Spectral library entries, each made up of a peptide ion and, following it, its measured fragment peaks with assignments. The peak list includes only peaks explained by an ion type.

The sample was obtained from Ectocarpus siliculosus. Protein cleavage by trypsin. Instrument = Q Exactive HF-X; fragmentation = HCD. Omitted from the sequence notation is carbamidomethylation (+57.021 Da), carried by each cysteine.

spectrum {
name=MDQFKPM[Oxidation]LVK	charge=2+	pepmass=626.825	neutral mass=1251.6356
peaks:
129.103 : 999 y1-H2O
147.113 : 710 y1
120.081 : 660 imm. F
101.071 : 410 imm. Q
130.087 : 332 y1-NH3
104.053 : 274 imm. M
603.355 : 244 y5
375.133 : 236 b3
247.075 : 148 b2
246.181 : 144 y2
539.356 : 133 y5-CH4SO
561.311 : 121 y9²⁺
529.304 : 107 y9-CH4SO²⁺
731.444 : 90 y6
219.080 : 90 a2
}
Confidence: confident, 99%

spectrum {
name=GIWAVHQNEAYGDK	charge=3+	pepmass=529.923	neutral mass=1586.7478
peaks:
143.118 : 999 a2
129.103 : 455 y1-H2O
159.092 : 436 imm. W
136.076 : 314 imm. Y
147.113 : 297 y1
110.072 : 288 imm. H
171.113 : 233 b2
709.329 : 195 y12²⁺
130.087 : 168 y1-NH3
319.162 : 144 y3
258.123 : 140 internal WA
580.770 : 120 y10²⁺
482.224 : 98 y4
1061.465 : 93 y9
924.412 : 85 y8
553.262 : 75 y5
700.814 : 72 y12-NH3²⁺
796.346 : 71 y7
237.135 : 69 internal VH
230.128 : 49 internal WA-CO
262.140 : 49 y2
266.125 : 46 internal HQ
}
Confidence: confident, 99%

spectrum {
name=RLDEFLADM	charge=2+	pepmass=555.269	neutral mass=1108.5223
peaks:
86.097 : 999 imm. L/I
150.058 : 527 y1
120.081 : 386 imm. F
265.085 : 374 y2
661.330 : 345 b5
774.413 : 260 b6
104.053 : 223 imm. M
845.451 : 211 b7
960.478 : 193 b8
817.461 : 135 a7
746.415 : 128 a6
514.262 : 126 b4
102.055 : 115 imm. E
385.218 : 73 b3
247.075 : 66 y2-H2O
}
Confidence: confident, 99%